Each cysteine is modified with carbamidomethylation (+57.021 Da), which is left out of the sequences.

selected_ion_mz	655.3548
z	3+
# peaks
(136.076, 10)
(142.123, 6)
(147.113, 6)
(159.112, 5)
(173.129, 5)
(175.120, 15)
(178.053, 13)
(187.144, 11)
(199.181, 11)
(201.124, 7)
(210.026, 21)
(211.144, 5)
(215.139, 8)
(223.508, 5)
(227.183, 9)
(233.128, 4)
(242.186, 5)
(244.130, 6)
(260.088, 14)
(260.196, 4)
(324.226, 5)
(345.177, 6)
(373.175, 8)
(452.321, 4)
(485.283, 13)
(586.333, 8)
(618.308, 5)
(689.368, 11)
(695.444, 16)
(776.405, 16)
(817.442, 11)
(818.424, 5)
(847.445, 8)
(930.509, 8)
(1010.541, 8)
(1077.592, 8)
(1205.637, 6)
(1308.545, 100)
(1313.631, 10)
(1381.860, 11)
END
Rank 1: ITGPYNIQFIAKDNEIK
Posterior probability: 99%
Modified residues: none
Chemical formula: C90H142N22O27
Error: +0.6 ppm
Share of listed intensity explained: 17%
Taxon: Saccharomyces cerevisiae
Residues the ladder does not order: I1-T2, G3-I7, F9-I10, A11-K12, D13-E15
Fragment annotation: 147.113 (y1) | 260.196 (y2) | 618.308 (y5) | 817.442 (y7) | 1077.592 (y9) | 1205.637 (y10) | 215.139 (b2) | 242.186 (y2-H2O) | 187.144 (a2) | 136.076 (Y immonium)

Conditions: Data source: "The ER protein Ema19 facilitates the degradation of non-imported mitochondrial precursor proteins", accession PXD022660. Organisms in this study: Chlamydomonas reinhardtii and Saccharomyces cerevisiae. The sample: material: cell lysate; medium: full medium with 2% glucose; extract: GFP-Trap co-immunoprecipitation, on-bead tryptic digest. Enzymatic digestion was performed using trypsin. The instrument in this experiment was Q Exactive HF. The peak lists were processed by MaxQuant, which moves fragments of known charge to their 1+ m/z.